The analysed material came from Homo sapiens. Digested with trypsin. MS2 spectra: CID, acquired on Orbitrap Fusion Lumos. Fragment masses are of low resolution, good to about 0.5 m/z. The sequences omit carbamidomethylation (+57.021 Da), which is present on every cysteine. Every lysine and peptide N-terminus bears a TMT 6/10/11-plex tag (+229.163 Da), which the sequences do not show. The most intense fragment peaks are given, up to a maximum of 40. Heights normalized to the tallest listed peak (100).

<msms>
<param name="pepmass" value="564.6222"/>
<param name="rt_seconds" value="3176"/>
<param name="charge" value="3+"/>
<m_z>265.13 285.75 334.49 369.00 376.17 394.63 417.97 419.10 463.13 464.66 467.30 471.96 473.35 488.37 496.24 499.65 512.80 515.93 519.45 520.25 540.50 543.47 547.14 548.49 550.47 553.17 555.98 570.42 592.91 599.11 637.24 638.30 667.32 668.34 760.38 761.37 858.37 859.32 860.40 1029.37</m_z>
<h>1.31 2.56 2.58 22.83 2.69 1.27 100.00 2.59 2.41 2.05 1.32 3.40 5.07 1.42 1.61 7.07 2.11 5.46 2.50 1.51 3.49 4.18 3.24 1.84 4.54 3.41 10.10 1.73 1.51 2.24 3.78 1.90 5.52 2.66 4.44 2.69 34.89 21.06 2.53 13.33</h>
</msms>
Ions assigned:
y1: 376.17
y2: 473.35
y3++: 285.75
y5++: 417.97
y9++: 599.11
b6: 858.37
b6-H3PO4: 760.38
b8-H3PO4++: 512.80
y5-H3PO4++ or y4++: 369.00
b6-H3PO4 isotope: 761.37
b6 isotope: 859.32
Peptide call: VS[Phospho]PPPAPS[Phospho]PPK (99%)
Modifications: phosphorylation on S2 and phosphorylation on S8
Error: -3.2 ppm
Share of listed intensity explained: 67%
Cleavages seen: 5 of 10
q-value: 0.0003
Source protein: Insulin receptor substrate 4 (IRS4, O14654)
Organism: Homo sapiens